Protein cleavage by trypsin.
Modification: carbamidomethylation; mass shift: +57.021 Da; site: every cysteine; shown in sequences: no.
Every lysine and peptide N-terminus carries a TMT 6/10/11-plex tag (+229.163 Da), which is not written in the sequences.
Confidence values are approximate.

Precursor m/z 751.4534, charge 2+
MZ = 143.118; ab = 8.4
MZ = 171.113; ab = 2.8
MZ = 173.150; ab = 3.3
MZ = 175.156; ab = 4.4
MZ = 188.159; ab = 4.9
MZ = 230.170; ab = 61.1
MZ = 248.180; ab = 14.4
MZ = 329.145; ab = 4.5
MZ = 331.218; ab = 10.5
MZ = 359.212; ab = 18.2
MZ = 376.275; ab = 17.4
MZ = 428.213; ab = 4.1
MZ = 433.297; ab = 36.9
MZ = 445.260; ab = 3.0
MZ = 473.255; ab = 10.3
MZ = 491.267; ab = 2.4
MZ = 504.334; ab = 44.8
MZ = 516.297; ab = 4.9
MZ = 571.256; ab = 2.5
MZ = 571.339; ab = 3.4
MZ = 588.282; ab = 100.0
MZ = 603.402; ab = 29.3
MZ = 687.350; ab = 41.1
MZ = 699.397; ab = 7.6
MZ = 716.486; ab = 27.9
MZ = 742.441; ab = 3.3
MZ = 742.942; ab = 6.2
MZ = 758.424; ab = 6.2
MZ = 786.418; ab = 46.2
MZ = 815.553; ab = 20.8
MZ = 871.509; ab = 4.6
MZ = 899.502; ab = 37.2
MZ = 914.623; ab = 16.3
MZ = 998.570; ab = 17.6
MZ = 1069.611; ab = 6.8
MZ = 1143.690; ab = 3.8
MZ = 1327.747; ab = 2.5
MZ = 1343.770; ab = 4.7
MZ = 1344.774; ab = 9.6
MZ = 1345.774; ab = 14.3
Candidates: {"ENDVVLVAGK": "99%"}
Molecular formula: C61[13C]8H118N14[15N]2O20; Theoretical neutral mass: 1500.8917 Da; Precursor mass error: +0.3 ppm; Neutral mass: 1500.892 Da
Fragment matches: y1 = 376.275, y2 = 433.297, y3 = 504.334, y4 = 603.402, y5 = 716.486, y6 = 815.553, y7 = 914.623, y9 = 1143.690, b1 = 359.212, b2 = 473.255, b3 = 588.282, b4 = 687.350, b5 = 786.418, b6 = 899.502, b7 = 998.570, b8 = 1069.611, b3-NH3 = 571.256, a1 = 331.218, a2 = 445.260, a5 = 758.424, a6 = 871.509, prec-H2O^2 = 742.441, prec-NH3^2 = 742.942, int VA-CO = 143.118, int VA = 171.113, int NDV = 329.145, int NDVV = 428.213, whole tag = 230.170